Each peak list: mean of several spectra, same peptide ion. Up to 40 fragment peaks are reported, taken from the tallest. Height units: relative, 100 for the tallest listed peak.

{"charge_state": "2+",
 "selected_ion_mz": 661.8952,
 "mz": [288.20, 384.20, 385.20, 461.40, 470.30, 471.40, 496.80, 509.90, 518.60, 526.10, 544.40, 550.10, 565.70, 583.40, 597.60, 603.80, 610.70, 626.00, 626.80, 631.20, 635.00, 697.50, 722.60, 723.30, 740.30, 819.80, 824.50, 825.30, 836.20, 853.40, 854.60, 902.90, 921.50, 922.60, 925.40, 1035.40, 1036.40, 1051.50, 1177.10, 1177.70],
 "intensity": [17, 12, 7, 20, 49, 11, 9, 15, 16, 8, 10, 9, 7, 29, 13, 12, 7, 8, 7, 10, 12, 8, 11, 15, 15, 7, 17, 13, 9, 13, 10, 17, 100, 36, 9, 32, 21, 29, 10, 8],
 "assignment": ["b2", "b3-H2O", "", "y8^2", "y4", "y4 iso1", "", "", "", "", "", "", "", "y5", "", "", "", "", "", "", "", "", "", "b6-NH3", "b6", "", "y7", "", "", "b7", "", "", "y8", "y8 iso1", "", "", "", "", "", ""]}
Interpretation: WTNPQILPLLK
Assignment confidence: 99%
Lower-ranked matches: -
PTMs: none
Elemental formula: C64H103N15O15
Monoisotopic mass: 1321.7758 Da
Matched intensity: 50%
Protein match: ERAD-associated E3 ubiquitin-protein ligase doa10 (doa10, O60103)
Order not shown by the fragments: W1-T2, Q5-I6, P8-K11

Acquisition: The sample was sourced from Schizosaccharomyces pombe. Which fragmentation method? CID. Fragment m/z values are accurate only to about 0.5.